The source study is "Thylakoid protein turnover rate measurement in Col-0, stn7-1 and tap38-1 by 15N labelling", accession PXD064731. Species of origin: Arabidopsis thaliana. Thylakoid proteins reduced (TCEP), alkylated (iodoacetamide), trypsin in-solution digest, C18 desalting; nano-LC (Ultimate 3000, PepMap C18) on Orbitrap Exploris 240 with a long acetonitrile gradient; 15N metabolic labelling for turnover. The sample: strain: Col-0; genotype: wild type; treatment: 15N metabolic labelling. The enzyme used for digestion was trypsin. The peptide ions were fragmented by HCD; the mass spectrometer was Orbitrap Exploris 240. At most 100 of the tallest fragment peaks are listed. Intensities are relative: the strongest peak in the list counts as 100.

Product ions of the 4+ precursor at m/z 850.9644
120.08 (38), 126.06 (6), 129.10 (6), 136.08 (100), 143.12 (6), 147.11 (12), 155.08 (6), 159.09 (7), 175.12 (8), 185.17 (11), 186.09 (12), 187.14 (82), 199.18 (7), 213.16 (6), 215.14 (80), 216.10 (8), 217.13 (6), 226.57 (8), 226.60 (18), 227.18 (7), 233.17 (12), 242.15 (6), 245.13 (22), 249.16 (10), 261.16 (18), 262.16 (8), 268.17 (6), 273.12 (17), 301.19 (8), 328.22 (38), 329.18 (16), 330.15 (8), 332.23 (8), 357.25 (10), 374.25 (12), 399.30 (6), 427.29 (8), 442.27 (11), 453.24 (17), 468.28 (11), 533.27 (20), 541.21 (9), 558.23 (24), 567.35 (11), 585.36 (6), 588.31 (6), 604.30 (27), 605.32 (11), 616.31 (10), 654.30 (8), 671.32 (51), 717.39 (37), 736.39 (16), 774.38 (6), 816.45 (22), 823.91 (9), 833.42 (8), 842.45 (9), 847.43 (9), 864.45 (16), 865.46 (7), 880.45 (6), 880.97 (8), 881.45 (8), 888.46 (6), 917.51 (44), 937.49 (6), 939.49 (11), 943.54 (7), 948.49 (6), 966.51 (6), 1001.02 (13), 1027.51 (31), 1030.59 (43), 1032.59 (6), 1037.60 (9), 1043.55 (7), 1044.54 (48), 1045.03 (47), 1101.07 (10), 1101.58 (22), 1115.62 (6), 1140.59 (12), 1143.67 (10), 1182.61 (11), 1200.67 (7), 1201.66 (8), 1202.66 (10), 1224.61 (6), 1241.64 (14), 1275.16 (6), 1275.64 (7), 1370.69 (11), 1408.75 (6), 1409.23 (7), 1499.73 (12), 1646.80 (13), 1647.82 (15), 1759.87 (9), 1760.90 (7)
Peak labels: F immonium at 120.08, y1-H2O at 129.10, Y immonium at 136.08, y1 at 147.11, internal PG at 155.08, internal LV-CO at 185.17, internal GQ at 186.09, a2 at 187.14, internal LL-CO at 199.18, internal LV at 213.16, b2 at 215.14, internal QS at 216.10, internal LL at 227.18, internal LF-CO at 233.17, internal GAI at 242.15, internal LF at 261.16, internal PGL at 268.17, b3 at 328.22, internal ISGA at 329.18, y3 at 332.23, a4 at 399.30, b4 at 427.29, internal PGLGQ at 453.24, b6-H2O at 567.35, b6 at 585.36, internal PGLGQY at 616.31, y7 at 736.39, y14 2+ at 823.91, y8-NH3 at 847.43, y8 at 864.45, y15 2+ at 880.45, y26 3+ at 939.49, y18 2+ at 1001.02, y9 at 1027.51, b11 at 1037.60, y19 2+ at 1044.54, y20 2+ at 1101.07, y20 2+ isotope at 1101.58, y10 at 1140.59, y21 2+ at 1182.61, b12 at 1200.67, b12 isotope at 1201.66, b12 2nd isotope at 1202.66, y11-NH3 at 1224.61, y11 at 1241.64, y23 2+ at 1275.16, y12 at 1370.69, y26 2+ at 1408.75, y13 at 1499.73, y14 at 1646.80, y15 at 1759.87
ID: TLLVSAPGLGQYISGAILFEETLYQSTTDGKK
Match confidence: 90%
Other contenders: none
Modifications: none; Formula: C154H246N36O50; Monoisotopic mass: 3399.7814 Da; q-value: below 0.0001; Measured neutral mass: 3399.828 Da